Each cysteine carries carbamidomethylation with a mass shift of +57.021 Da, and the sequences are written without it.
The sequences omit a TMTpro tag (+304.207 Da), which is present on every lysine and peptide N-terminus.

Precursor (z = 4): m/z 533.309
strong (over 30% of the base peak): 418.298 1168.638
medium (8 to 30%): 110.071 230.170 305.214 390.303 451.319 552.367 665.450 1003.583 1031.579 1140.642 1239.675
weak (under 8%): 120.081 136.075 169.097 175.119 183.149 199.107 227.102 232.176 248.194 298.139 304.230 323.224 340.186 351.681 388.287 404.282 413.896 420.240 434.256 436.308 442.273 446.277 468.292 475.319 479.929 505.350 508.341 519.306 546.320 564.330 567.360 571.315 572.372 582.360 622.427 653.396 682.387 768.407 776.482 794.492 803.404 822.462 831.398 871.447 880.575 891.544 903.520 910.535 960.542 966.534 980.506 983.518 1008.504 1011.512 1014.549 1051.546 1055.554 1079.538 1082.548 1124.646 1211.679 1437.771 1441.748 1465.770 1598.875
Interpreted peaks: 451.319 = y_1 | 552.367 = y_2 | 665.450 = y_3 | 794.492 = y_4 | 891.544 = y_5 | 446.277 = y_5^2 | 404.282 = b_1 | 519.306 = b_2 | 903.520 = b_5 | 960.542 = b_6 | 1031.579 = b_7 | 1168.638 = b_8 | 1239.675 = b_9 | 413.896 = b_9^3 | 1465.770 = b_11 | 776.482 = y_4-18 | 1014.549 = b_7-17 | 1003.583 = a_7 | 1140.642 = a_8 | 1211.679 = a_9 | 1437.771 = a_11 | 298.139 = APE internal | 340.186 = PEL internal | 110.071 = imm(H) | 305.214 = whole tag
Proposed peptide: VDRLDGAHAPELTK
Certainty: high
Modifications: only the fixed ones
Explained intensity: 48%
Cleavages seen: 11 of 13
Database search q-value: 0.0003
From protein: Glutaredoxin-3 (Glrx3, Q9CQM9)
Residues: 99-112
Order not fixed by the main ion series: R3-D5

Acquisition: Derived from Mus musculus. Recorded for this sample: material: chondrocytes; extract: total protein (unenriched); fraction: 02. enzyme=trypsin. The instrument was Orbitrap Fusion Lumos.